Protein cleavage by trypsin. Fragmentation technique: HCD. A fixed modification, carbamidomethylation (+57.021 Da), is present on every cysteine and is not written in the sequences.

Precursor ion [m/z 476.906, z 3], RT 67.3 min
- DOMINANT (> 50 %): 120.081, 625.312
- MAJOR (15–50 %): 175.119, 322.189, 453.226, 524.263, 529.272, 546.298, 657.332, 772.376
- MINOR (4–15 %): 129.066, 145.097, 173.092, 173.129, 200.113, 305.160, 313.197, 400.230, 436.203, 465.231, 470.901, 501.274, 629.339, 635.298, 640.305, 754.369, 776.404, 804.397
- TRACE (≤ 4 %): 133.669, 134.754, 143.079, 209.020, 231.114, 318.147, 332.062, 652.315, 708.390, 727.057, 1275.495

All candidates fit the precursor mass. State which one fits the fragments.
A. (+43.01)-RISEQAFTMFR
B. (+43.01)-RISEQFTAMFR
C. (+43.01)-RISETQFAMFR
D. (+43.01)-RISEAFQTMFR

B, which is (+43.01)-RISEQFTAMFR.

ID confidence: probable
Explained peaks: 175.12 = y1, 322.19 = y2, 453.23 = y3, 524.26 = y4, 625.31 = y5, 772.38 = y6, 200.11 = b1, 313.20 = b2, 400.23 = b3, 529.27 = b4, 657.33 = b5, 804.40 = b6, 305.16 = y2-NH3, 436.20 = y3-NH3, 754.37 = y6-H2O, 640.31 = b5-NH3, 501.27 = a4, 629.34 = a5, 776.40 = a6, 470.90 = p-H2O 3+, 145.10 = int TA-CO, 173.09 = int TA, 120.08 = imm. F